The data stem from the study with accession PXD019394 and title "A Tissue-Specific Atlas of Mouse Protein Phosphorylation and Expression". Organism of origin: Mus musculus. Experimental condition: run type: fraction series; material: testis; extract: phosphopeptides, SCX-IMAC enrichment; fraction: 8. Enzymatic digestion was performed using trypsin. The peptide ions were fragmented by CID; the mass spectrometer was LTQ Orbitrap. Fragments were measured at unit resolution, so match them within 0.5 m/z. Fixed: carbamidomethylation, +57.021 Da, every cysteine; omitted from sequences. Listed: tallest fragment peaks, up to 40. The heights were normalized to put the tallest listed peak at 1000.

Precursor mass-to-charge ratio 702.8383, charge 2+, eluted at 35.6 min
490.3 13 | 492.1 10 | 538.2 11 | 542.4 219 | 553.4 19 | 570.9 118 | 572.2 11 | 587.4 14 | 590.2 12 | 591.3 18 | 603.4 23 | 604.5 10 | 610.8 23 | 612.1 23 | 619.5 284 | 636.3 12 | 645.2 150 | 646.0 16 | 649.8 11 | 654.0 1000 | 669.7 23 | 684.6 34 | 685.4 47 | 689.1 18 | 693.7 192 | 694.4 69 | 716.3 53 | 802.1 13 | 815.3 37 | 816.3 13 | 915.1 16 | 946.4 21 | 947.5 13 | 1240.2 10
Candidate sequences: {"S(ph)PGHMVILNQTK": "99%"}
Mods: phosphorylation on S1
Precursor mass error: -0.8 ppm
Protein match: SAFB-like transcription modulator (Sltm, Q8CH25)
Protein positions: 552-563
Species: Mus musculus
Measured neutral mass: 1403.662 Da
Residues the ladder does not order: L8-K12
Peak identities: b5-H3PO4+ (492.1), y9++ (542.4), y10++ (570.9), b6-H3PO4+ (591.3), y5+ (603.4), y5+ iso1 (604.5), y11++ (619.5), p-H3PO4++ (654.0), p-H2O++ (693.7), y6+ (716.3), y7+ (815.3), y7+ iso1 (816.3), y8+ (946.4), y8+ iso1 (947.5)